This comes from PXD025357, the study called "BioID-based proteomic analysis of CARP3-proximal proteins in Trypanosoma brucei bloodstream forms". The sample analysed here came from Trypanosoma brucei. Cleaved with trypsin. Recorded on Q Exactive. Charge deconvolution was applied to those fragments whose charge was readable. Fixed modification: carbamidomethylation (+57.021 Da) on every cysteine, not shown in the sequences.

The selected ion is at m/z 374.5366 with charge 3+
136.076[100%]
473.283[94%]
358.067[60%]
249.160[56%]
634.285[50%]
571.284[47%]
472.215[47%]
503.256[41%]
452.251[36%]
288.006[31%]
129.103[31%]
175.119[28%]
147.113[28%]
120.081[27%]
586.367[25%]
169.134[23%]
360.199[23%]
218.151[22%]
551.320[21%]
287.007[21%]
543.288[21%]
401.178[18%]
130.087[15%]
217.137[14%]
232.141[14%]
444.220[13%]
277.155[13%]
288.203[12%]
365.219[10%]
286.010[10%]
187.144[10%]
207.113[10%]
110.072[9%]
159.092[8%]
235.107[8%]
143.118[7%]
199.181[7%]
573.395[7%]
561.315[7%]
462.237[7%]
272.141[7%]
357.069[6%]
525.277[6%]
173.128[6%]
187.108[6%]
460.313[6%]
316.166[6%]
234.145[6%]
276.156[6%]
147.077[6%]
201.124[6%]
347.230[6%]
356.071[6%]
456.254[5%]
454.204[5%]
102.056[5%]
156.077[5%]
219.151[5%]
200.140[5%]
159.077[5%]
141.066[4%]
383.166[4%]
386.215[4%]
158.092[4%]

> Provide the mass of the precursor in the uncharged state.
That works out to 1120.588 Da: (m/z − 1.00728) × 3.

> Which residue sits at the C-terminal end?
Lysine, symbol K.

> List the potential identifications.
ERDAVVSFAK
Probability correct: 0.99

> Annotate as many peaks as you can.
102.056 (a1), 120.081 (immonium F), 129.103 (y1-H2O), 130.087 (y1-NH3), 147.113 (y1), 200.140 (y2-H2O), 201.124 (y2-NH3), 218.151 (y2), 365.219 (y3), 383.166 (b3-H2O), 401.178 (b3), 444.220 (b8-NH3^2), 452.251 (y4), 454.204 (b4-H2O), 472.215 (b4), 543.288 (a5), 551.320 (y5), 571.284 (b5)